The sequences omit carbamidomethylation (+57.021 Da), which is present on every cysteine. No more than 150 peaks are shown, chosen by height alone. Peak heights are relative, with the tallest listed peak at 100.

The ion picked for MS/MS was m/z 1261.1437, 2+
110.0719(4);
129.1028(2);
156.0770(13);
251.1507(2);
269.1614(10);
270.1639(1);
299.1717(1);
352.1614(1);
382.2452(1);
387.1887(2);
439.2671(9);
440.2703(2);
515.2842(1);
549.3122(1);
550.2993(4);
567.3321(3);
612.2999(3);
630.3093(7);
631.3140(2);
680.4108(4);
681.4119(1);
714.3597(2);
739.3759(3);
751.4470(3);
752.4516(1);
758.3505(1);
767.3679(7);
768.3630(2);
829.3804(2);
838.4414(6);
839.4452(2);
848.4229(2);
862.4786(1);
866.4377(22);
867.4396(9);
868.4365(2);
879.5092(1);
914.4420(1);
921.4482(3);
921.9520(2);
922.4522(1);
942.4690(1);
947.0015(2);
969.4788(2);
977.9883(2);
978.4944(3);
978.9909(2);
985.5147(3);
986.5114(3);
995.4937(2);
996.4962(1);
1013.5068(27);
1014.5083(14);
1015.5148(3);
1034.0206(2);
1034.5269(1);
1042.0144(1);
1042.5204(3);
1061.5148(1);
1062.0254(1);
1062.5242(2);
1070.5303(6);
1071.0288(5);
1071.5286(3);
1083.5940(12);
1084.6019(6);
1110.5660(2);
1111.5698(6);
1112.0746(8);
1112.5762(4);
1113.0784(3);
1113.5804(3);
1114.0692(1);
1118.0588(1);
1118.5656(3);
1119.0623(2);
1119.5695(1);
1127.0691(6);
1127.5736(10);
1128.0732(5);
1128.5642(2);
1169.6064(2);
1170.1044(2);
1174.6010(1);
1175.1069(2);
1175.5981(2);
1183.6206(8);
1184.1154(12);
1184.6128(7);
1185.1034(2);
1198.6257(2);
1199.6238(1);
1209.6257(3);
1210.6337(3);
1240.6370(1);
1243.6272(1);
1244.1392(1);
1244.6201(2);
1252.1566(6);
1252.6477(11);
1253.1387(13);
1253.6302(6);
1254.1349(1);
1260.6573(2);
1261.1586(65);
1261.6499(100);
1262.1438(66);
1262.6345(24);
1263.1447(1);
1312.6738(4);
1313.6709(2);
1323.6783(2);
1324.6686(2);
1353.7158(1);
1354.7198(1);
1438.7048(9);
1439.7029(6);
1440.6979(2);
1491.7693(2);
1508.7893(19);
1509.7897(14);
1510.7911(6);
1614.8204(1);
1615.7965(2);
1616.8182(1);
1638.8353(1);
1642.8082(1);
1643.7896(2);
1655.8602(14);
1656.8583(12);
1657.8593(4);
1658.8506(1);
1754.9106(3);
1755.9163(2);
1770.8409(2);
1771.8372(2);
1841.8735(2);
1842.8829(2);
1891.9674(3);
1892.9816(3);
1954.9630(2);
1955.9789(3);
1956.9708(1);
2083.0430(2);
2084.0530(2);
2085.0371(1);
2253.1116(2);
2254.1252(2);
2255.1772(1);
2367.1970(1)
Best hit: IADSKDHVFPVNDGFQALQGIIH
Match confidence: 99%
Mods: none; Chemical formula: C114H173N31O34; Intensity explained: 62%; Bond coverage: 19 of 22; Protein match: Anthrax toxin receptor 1 (ANTXR1, Q9H6X2); Protein positions: 191-213; Taxon: Homo sapiens; Order taken from the database: I1-D3, G14-F15
Interpreted peaks: immonium H 110.0719; y1+ 156.0770; y2-H2O+ 251.1507; y2+ 269.1614; y2+ M+1 270.1639; internal LQG 299.1717; internal DHV 352.1614; y3+ 382.2452; b4+ 387.1887; y4+ 439.2671; y4+ M+1 440.2703; b5+ 515.2842; y5-NH3+ 550.2993; y5+ 567.3321; b6-H2O+ 612.2999; b6+ 630.3093; b6+ M+1 631.3140; y6+ 680.4108; y6+ M+1 681.4119; a7+ 739.3759; y7+ 751.4470; y7+ M+1 752.4516; b7+ 767.3679; a8+ 838.4414; a8+ M+1 839.4452; b8-H2O+ 848.4229; y8-NH3+ 862.4786; b8+ 866.4377; b8+ M+1 867.4396; b8+ M+2 868.4365; y8+ 879.5092; b17++ 921.4482; b17++ M+1 921.9520; b17++ M+2 922.4522; b18-NH3++ 969.4788; b18++ 977.9883; b18++ M+1 978.4944; b18++ M+2 978.9909; a9+ 985.5147; a9+ M+1 986.5114; b9-H2O+ 995.4937; b9-H2O+ M+1 996.4962; b9+ 1013.5068; b9+ M+1 1014.5083; b9+ M+2 1015.5148; b19++ 1042.0144; b19++ M+1 1042.5204; b20-H2O++ 1061.5148; b20-H2O++ M+1 1062.0254; b20-H2O++ M+2 1062.5242; b20++ 1070.5303; b20++ M+1 1071.0288; b20++ M+2 1071.5286; y10+ 1083.5940; y10+ M+1 1084.6019; b10+ 1110.5660; y20++ 1111.5698; y20++ M+1 1112.0746; y20++ M+2 1112.5762; y20++ M+3 1113.0784; b21-H2O++ 1118.0588; b21-NH3++ 1118.5656; b21-NH3++ M+1 1119.0623; b21-NH3++ M+2 1119.5695; b21++ 1127.0691; b21++ M+1 1127.5736; b21++ M+2 1128.0732; b22-H2O++ 1174.6010; b22-H2O++ M+1 1175.1069; b22++ 1183.6206; b22++ M+1 1184.1154; b22++ M+2 1184.6128; y11+ 1198.6257; y11+ M+1 1199.6238; b11+ 1209.6257; b11+ M+1 1210.6337; precursor-H2O++ 1252.1566; precursor-NH3++ 1252.6477; precursor-NH3++ M+1 1253.1387; precursor-NH3++ M+2 1253.6302; precursor-NH3++ M+3 1254.1349; y12+ 1312.6738; y12+ M+1 1313.6709; b12+ 1323.6783; b13+ 1438.7048; b13+ M+1 1439.7029; b13+ M+2 1440.6979; y14-NH3+ 1491.7693; y14+ 1508.7893; y14+ M+1 1509.7897; y14+ M+2 1510.7911; y15-NH3+ 1638.8353; b15+ 1642.8082; y15+ 1655.8602; y15+ M+1 1656.8583; y15+ M+2 1657.8593; y15+ M+3 1658.8506; y16+ 1754.9106; y16+ M+1 1755.9163; b16+ 1770.8409; b16+ M+1 1771.8372; b17+ 1841.8735; b17+ M+1 1842.8829; y17+ 1891.9674; y17+ M+1 1892.9816; b18+ 1954.9630; b18+ M+1 1955.9789; b18+ M+2 1956.9708; b19+ 2083.0430; b19+ M+1 2084.0530; b21+ 2253.1116; b21+ M+1 2254.1252

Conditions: Sample: Homo sapiens. The peptide ions were fragmented by HCD.